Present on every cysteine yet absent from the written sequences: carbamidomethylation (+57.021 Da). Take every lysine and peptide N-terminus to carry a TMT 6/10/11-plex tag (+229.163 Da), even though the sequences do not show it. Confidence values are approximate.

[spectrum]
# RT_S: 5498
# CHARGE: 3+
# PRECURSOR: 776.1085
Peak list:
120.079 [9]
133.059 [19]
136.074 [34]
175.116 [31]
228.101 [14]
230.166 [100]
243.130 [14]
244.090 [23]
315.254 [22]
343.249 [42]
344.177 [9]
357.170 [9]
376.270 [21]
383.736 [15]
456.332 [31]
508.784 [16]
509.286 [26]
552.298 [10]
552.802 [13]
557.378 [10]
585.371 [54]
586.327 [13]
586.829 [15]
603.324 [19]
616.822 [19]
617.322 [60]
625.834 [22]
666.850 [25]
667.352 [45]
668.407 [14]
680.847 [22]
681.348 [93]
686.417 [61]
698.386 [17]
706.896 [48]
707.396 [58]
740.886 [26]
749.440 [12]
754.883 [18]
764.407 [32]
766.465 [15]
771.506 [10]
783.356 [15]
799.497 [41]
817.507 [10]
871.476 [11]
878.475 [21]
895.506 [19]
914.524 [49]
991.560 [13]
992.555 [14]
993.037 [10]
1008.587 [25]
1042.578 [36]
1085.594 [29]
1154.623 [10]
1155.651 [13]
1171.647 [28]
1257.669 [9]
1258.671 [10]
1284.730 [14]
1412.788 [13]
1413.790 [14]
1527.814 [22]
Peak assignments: y1 175.12, y4 766.47, y4++ 383.74, y5 895.51, y6 1008.59, y7 1171.65, y7++ 586.33, y8 1284.73, y9 1412.79, y9++ 706.90, y10 1527.81, y10++ 764.41, y12++ 871.48, b1 343.25, b2 456.33, b3 585.37, b4 686.42, b5 799.50, b6 914.52, b7 1042.58, y4-NH3 749.44, y5-NH3 878.48, y6-NH3 991.56, y7-NH3 1154.62, y9-NH3++ 698.39, b4-H2O 668.41, b10-H2O 1413.79, a1 315.25, a3 557.38, a5 771.51, internal-LE 243.13, internal-DQ 244.09, internal-LET 344.18, internal-IDQ 357.17, imm(Y) 136.07, intact tag 230.17, y7++ isotope 586.83, y9++ isotope 707.40, y6-NH3 isotope 992.56
Interpretation: LLETIDQLYLEYAKR, firm, 99%
Calculated monoisotopic mass: 2325.3350 Da
Explained intensity: 64%
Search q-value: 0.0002

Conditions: Species sampled: Mus musculus. Sample conditions: run type: fraction series; material: striatum; mixed conditions: vehicle + L-dopa and sitagliptin + L-dopa; fraction: fraction 11. Protein cleavage by trypsin. MS2 spectra: HCD, acquired on Orbitrap Exploris 240.